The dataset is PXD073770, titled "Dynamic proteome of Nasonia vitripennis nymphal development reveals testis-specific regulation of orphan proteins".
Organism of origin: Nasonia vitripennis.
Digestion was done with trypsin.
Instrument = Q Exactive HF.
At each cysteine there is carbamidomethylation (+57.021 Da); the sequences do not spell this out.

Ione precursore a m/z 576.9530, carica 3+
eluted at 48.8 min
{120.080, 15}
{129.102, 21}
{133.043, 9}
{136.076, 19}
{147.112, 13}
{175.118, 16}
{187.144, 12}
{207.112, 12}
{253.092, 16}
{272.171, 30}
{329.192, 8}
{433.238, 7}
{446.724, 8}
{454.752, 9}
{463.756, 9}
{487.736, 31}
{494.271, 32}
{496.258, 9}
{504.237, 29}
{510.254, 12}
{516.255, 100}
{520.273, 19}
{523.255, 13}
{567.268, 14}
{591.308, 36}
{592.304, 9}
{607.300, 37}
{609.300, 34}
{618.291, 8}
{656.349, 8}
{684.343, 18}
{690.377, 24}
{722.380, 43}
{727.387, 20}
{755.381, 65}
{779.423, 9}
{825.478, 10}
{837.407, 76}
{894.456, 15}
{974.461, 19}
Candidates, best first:
1. RPFDPAAHDLDATFR	99%
Theoretical neutral mass: 1727.8380 Da; Mass error: -0.5 ppm; Matched intensity: 66%; Protein: Selenide, water dikinase (A0A7M7TD90); Protein's organism: Nasonia vitripennis; Observed mass: 1727.837 Da; Order not shown by the fragments: R1-D4, P5-A6, A12-F14
Fragment ions: immonium F 120.08; y1 175.12; int HD 253.09; b8^2 446.72; y8^2 487.74; y4 494.27; b9^2 504.24; b4 516.26; y9^2 523.26; y11^2 607.30; y5 609.30; b11^2 618.29; a6 656.35; b6 684.34; y6 722.38; a7 727.39; b7 755.38; y7 837.41; y8 974.46